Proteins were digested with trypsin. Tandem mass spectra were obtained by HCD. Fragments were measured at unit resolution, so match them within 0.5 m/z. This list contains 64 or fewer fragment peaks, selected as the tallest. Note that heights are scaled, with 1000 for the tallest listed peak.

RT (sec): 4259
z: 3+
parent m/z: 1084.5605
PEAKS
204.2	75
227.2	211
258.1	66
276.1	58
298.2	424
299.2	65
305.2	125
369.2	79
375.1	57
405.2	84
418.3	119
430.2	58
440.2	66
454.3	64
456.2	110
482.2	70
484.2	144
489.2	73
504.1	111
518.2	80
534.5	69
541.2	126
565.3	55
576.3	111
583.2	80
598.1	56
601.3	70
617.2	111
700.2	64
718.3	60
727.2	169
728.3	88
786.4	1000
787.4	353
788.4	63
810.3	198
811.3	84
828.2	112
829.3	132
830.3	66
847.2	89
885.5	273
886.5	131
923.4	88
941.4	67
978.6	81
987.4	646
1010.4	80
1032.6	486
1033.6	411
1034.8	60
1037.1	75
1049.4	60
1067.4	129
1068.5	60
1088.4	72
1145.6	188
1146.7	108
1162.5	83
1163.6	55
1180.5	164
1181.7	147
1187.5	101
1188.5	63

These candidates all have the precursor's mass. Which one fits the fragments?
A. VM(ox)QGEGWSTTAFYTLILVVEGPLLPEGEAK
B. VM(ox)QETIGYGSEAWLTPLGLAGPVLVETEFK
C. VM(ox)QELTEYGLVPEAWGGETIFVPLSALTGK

C

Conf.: secure
What each peak is: y(8) (786.4) | y(19)²⁺ (987.4) | y(10) (1032.6) | y(8)+i (787.4) | y(9) (885.5) | y(11) (1145.6) | b(10) (1180.5) | b(10)+i (1181.7) | b(7)-H2O (829.3) | y(9)+i (886.5) | b(9) (1067.4) | y(3) (305.2) | y(4) (418.3) | b(4) (504.1) | y(6) (576.3) | b(5) (617.2) | y(11)+i (1146.7) | b(7) (847.2) | b(10)-H2O (1162.5) | b(8) (1010.4) | y(2) (204.2) | y(5) (489.2) | b(9)+i (1068.5) | b(6) (718.3) | b(9)-H2O (1049.4) | b(3) (375.1)